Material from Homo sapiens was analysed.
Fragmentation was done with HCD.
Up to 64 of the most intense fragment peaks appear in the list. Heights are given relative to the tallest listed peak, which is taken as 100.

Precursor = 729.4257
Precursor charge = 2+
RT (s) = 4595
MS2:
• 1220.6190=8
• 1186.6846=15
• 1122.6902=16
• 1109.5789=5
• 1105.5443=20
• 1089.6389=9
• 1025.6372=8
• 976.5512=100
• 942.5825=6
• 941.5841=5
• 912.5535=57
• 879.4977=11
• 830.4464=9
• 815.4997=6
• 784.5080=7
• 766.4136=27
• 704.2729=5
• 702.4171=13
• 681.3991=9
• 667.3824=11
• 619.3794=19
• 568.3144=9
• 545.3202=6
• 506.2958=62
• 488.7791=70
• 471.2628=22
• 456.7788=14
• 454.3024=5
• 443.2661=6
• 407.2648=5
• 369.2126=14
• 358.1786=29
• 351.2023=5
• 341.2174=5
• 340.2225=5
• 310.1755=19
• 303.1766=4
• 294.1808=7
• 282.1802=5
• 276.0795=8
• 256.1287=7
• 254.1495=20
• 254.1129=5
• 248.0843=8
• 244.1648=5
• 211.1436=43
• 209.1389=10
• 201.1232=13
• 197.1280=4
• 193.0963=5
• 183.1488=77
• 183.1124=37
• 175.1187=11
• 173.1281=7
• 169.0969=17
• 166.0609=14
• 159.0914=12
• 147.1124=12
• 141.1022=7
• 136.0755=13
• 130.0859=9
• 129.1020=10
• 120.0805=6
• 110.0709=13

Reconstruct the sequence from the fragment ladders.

The precursor is at m/z 729.4257, its charge is 2+, and its neutral mass is 1456.837 Da.

Here is the y series, read from the C-terminus and starting from water plus a proton (19.018):
y1 147.1124: +128.0946 = K
y2 310.1755: +163.0631 = Y
y4 506.2958: +196.1203 = a gap, perhaps P + V
y5 619.3794: +113.0836 = L/I
y6 766.4136: +147.0342 = M(+15.99)
y7 879.4977: +113.0841 = L/I
y8 976.5512: +97.0535 = P
y9 1089.6389: +113.0877 = L/I
y10 1186.6846: +97.0457 = P
What is left from the last y ion to MH+: 271.16 = a gap (residues unknown)

Start at 1.007 (a proton) and follow the b series from the N-terminus:
b2 201.1232: +200.1159 = a gap, perhaps L/I + S, or T + V
b4 369.2126: +168.0894 = a gap, perhaps A + P

b 201.1232 plus y 1186.6846 differs from the neutral mass plus two protons by 71.04 = A

That gives {200.1159}APLPLM(+15.99)L{196.1203}YK; these steps do not settle the rest. L = Leu or Ile.

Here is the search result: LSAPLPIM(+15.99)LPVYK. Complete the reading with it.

Gap 200.1159 -> LS (200.116)
Gap 196.1203 -> PV (196.121)
The peptide's calculated mass is 1456.836 Da.

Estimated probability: 99%
Fragment assignments:
mz,ion
147.11,y1
310.18,y2
506.30,y4
619.38,y5
766.41,y6
879.50,y7
976.55,y8
488.78,y8++
1089.64,y9
545.32,y9++
1186.68,y10
201.12,b2
369.21,b4
129.10,y1-H2O
130.09,y1-NH3
702.42,y6-CH4SO
815.50,y7-CH4SO
912.55,y8-CH4SO
456.78,y8-CH4SO++
1025.64,y9-CH4SO
1122.69,y10-CH4SO
183.11,b2-H2O
254.15,b3-H2O
351.20,b4-H2O
173.13,a2
244.16,a3
341.22,a4
141.10,int. AP-CO
169.10,int. AP
183.15,int. PL-CO
197.13,int. PV
211.14,int. PL
256.13,int. SAP
282.18,int. APL
358.18,int. PIM(+15.99)
471.26,int. LPIM(+15.99)
568.31,int. PLPIM(+15.99)
667.38,int. PIM(+15.99)LPV
681.40,int. PLPIM(+15.99)L
136.08,immonium Y